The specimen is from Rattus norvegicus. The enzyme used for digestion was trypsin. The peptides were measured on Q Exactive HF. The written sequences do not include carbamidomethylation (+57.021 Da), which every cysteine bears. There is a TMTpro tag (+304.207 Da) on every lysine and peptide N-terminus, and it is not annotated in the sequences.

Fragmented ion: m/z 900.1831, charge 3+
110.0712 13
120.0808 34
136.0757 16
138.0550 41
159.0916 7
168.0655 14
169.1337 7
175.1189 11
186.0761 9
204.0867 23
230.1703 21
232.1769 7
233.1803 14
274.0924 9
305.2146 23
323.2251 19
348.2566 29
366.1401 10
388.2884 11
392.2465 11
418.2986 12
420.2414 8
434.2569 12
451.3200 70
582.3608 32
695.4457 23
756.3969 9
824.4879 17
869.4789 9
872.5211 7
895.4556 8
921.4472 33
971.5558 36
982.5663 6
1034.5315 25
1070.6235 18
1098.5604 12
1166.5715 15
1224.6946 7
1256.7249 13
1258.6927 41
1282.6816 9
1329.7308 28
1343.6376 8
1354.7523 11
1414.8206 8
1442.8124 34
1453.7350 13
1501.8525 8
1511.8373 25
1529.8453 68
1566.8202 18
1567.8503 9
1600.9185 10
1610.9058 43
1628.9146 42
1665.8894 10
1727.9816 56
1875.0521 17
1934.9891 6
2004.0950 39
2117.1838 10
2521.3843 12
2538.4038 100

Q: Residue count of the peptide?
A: It contains 15 residues.

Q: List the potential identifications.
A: ENYKDALSVVFEIMK
Reliability: near certain
Competing matches: n/a

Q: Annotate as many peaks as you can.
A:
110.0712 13 ?
120.0808 34 Imm-F
136.0757 16 Imm-Y
138.0550 41 ?
159.0916 7 ?
168.0655 14 ?
169.1337 7 ?
175.1189 11 ?
186.0761 9 ?
204.0867 23 ?
230.1703 21 ?
232.1769 7 ?
233.1803 14 ?
274.0924 9 ?
305.2146 23 tag ion
323.2251 19 ?
348.2566 29 ?
366.1401 10 ?
388.2884 11 ?
392.2465 11 ?
418.2986 12 ?
420.2414 8 ?
434.2569 12 b1
451.3200 70 y1
582.3608 32 y2
695.4457 23 y3
756.3969 9 ?
824.4879 17 y4
869.4789 9 ?
872.5211 7 ?
895.4556 8 ?
921.4472 33 ?
971.5558 36 y5
982.5663 6 ?
1034.5315 25 ?
1070.6235 18 y6
1098.5604 12 ?
1166.5715 15 ?
1224.6946 7 ?
1256.7249 13 y8
1258.6927 41 b5
1282.6816 9 ?
1329.7308 28 b6
1343.6376 8 ?
1354.7523 11 ?
1414.8206 8 a7
1442.8124 34 b7
1453.7350 13 ?
1501.8525 8 a8
1511.8373 25 b8-H2O
1529.8453 68 b8
1566.8202 18 ?
1567.8503 9 ?
1600.9185 10 a9
1610.9058 43 b9-H2O
1628.9146 42 b9
1665.8894 10 ?
1727.9816 56 b10
1875.0521 17 b11
1934.9891 6 ?
2004.0950 39 b12
2117.1838 10 b13
2521.3843 12 ?
2538.4038 100 ?

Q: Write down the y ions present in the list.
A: y1, y2, y3, y4, y5, y6 and y8.

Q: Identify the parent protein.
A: Small ribosomal subunit protein mS27 (Mrps27, D4A3E8), residues 155 to 169.

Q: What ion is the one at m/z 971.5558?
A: m/z 971.5558 corresponds to y5, i.e. the last 5 residues (FEIMK), charge 1+.

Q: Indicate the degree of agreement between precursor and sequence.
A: The theoretical value, m/z 900.1817, yields a relative error of +1.5 ppm.